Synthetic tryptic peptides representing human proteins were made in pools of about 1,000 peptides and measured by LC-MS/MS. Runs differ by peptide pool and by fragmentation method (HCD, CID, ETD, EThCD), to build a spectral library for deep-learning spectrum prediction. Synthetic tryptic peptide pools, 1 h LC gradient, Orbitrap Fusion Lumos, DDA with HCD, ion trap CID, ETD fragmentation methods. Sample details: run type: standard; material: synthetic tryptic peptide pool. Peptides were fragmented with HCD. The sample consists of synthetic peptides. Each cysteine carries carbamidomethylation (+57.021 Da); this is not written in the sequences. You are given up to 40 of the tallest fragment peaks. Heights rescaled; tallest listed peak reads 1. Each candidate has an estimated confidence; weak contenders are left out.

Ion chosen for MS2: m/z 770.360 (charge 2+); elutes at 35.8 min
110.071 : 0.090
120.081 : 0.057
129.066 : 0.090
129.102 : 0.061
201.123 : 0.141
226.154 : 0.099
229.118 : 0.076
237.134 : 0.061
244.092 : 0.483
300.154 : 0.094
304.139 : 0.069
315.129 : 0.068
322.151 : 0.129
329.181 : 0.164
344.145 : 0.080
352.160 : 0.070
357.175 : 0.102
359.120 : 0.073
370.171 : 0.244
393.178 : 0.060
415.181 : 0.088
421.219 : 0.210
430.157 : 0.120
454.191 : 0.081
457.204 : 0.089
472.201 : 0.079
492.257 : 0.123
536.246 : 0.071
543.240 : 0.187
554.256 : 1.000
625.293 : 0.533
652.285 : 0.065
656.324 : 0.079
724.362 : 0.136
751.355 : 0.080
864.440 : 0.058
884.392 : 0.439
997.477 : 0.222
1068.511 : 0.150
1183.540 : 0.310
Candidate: GADIDALCVAPSHVD
Reliability: 99%
Other candidates: none in contention
Mods: only the fixed ones; Chemical formula: C64H102N18O24S; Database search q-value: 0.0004; Peptide ends: one end was not made by the enzyme; Residues the ladder does not order: G1-A2, H13-D15
What each peak is: 110.071 [immonium H], 129.066 [b2], 201.123 [internal-DI-CO], 229.118 [internal-DI], 237.134 [internal-HV], 244.092 [b3], 300.154 [internal-ADI], 304.139 [internal-PSH-H2O], 322.151 [internal-PSH], 329.181 [a4], 344.145 [internal-DID], 352.160 [y3-H2O], 357.175 [b4], 370.171 [y3], 415.181 [internal-ADID], 421.219 [internal-PSHV], 454.191 [b5-H2O], 457.204 [y4], 472.201 [b5], 536.246 [y5-H2O], 543.240 [b6], 554.256 [y5], 625.293 [y6], 656.324 [b7], 724.362 [y7], 884.392 [y8], 997.477 [y9], 1068.511 [y10], 1183.540 [y11]